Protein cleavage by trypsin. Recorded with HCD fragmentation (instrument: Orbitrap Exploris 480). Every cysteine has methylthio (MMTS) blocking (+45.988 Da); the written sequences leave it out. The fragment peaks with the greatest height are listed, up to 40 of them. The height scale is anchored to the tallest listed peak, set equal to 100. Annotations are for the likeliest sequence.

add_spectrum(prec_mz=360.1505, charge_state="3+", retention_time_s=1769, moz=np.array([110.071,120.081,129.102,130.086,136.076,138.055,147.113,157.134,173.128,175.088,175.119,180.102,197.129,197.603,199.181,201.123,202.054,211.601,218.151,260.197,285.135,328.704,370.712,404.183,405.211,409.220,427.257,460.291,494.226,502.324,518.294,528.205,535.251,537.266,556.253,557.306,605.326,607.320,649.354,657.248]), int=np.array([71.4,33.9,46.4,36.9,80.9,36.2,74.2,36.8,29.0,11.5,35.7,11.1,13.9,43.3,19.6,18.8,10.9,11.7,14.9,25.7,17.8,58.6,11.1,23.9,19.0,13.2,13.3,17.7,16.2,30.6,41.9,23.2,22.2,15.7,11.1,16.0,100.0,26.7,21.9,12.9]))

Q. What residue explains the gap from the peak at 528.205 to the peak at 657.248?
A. Between the peaks lies a gap of 129.043, matching glutamate (E), for which the residue mass is 129.043.

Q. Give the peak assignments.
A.
* 175.12 = y1 +R
* 528.21 = y4 +GCF
* 657.25 = y5 +E
* 285.14 = b2 +HF
* 211.60 = b3++ +H
* 404.18 = b3-H2O
* 110.07 = H immonium
* 120.08 = F immonium

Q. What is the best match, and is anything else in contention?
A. HFHEGCFR, high, 99%